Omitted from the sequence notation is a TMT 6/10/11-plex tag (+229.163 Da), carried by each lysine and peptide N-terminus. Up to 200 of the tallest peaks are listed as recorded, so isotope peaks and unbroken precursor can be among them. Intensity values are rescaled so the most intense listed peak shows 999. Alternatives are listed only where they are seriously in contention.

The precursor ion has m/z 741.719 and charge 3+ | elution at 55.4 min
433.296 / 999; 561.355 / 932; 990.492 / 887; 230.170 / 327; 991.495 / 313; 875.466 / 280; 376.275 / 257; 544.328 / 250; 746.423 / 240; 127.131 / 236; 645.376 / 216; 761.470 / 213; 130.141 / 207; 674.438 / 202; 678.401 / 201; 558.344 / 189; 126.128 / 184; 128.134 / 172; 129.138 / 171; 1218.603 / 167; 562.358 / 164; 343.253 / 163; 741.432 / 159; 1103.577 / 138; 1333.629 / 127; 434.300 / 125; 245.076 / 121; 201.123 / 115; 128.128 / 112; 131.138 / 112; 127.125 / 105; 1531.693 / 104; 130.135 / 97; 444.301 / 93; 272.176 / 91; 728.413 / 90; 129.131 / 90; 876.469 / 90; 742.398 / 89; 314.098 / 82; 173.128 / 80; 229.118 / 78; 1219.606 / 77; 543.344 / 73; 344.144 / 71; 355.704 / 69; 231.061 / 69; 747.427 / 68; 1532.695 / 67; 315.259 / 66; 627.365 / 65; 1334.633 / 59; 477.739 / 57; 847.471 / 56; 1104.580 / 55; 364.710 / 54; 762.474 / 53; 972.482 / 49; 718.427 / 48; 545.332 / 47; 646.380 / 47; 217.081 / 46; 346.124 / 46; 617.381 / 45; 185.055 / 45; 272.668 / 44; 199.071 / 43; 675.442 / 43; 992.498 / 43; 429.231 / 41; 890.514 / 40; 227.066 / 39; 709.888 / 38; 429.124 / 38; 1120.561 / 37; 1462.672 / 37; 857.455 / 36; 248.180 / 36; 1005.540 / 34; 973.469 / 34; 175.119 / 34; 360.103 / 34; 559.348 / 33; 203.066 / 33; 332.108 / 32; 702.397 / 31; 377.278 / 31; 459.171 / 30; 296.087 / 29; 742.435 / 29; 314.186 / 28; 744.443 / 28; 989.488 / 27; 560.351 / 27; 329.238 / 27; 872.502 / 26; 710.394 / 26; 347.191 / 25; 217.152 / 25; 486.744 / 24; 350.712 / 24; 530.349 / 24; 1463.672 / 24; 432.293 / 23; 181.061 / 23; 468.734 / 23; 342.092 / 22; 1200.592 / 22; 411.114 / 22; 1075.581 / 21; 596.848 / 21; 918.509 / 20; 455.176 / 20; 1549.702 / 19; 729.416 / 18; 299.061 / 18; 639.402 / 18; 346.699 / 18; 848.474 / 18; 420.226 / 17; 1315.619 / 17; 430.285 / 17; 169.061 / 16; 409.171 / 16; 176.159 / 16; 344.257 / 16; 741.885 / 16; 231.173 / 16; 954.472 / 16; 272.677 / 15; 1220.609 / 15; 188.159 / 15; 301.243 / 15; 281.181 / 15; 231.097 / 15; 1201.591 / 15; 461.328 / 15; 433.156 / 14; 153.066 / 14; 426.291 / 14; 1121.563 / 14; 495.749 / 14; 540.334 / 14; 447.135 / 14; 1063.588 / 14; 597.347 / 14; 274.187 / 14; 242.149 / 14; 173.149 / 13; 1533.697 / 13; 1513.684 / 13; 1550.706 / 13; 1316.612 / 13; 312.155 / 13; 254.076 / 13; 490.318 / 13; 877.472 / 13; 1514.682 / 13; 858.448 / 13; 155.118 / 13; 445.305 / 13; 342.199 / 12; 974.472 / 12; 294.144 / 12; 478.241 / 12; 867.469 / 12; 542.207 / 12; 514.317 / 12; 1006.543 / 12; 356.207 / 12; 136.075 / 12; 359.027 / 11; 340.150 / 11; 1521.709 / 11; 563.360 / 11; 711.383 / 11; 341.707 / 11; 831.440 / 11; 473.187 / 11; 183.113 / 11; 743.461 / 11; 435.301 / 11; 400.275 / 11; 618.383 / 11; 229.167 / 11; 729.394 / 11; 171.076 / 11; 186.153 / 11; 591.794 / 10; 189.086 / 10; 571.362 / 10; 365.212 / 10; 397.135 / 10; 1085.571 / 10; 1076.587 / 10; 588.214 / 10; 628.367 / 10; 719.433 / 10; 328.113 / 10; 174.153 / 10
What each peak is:
376.275 y1
433.296 y2
217.152 y2²⁺
561.355 y3
281.181 y3²⁺
674.438 y4
761.470 y5
890.514 y6
1005.540 y7
1120.561 y8
343.253 b1
444.301 b2
558.344 b3
645.376 b4
746.423 b5
875.466 b6
990.492 b7
1103.577 b8
1218.603 b9
1333.629 b10
1462.672 b11
1549.702 b12
543.344 y3-H2O
544.328 y3-NH3
272.668 y3-NH3²⁺
743.461 y5-H2O
744.443 y5-NH3
872.502 y6-H2O
426.291 b2-H2O
540.334 b3-H2O
627.365 b4-H2O
728.413 b5-H2O
729.394 b5-NH3
857.455 b6-H2O
972.482 b7-H2O
973.469 b7-NH3
1085.571 b8-H2O
1200.592 b9-H2O
1315.619 b10-H2O
1531.693 b12-H2O
315.259 a1
530.349 a3
617.381 a4
718.427 a5
847.471 a6
1075.581 a8
1521.709 a12
171.076 int. ST-H2O
173.128 int. SI-CO
183.113 int. SI-H2O
189.086 int. ST
199.071 int. ES-H2O
201.123 int. SI
203.066 int. DD-CO
217.081 int. ES
227.066 int. ED-H2O
229.118 int. DL
231.061 int. DD
231.097 int. TE
242.149 int. IQ
245.076 int. ED
314.098 int. DES-H2O
328.113 int. TED-H2O
332.108 int. DES
342.092 int. DDE-H2O
344.144 int. DLD
346.124 int. TED
360.103 int. DDE
433.156 int. STED
447.135 int. DDES
459.171 int. DLDD
473.187 int. EDLD
230.170 tag ion
126.128 tag reporter
127.125 tag reporter
127.131 tag reporter
128.128 tag reporter
128.134 tag reporter
129.131 tag reporter
129.138 tag reporter
130.135 tag reporter
130.141 tag reporter
131.138 tag reporter
231.173 tag ion iso1
344.257 b1 iso1
377.278 y1 iso1
434.300 y2 iso1
435.301 y2 iso2
445.305 b2 iso1
545.332 y3-NH3 iso1
559.348 b3 iso1
562.358 y3 iso1
563.360 y3 iso2
618.383 a4 iso1
628.367 b4-H2O iso1
646.380 b4 iso1
675.442 y4 iso1
719.433 a5 iso1
729.416 b5-H2O iso1
747.427 b5 iso1
762.474 y5 iso1
848.474 a6 iso1
876.469 b6 iso1
877.472 b6 iso2
974.472 b7-NH3 iso1
991.495 b7 iso1
992.498 b7 iso2
1006.543 y7 iso1
1076.587 a8 iso1
1104.580 b8 iso1
1121.563 y8 iso1
1201.591 b9-H2O iso1
1219.606 b9 iso1
1220.609 b9 iso2
1316.612 b10-H2O iso1
1334.633 b10 iso1
1463.672 b11 iso1
1532.695 b12-H2O iso1
1533.697 b12-H2O iso2
1550.706 b12 iso1
Proposed peptide: ITNSTEDLDDESIQGK
Assignment confidence: firm
Lower-ranked matches: none in contention
Modifications: only the fixed ones | Elemental formula: C87[13C]8H157N21[15N]2O37 | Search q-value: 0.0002 | Observed mass: 2222.135 Da

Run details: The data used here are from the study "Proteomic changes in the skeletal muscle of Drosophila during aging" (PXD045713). Sample source (organism): Drosophila melanogaster. Recorded for this sample: run type: fraction series; strain: w1118; material: thorax (skeletal muscle), male; mixed conditions: age 1 week and 8 weeks; fraction: 1. Cleavage enzyme: trypsin. How were the spectra acquired? On Orbitrap Fusion, using HCD.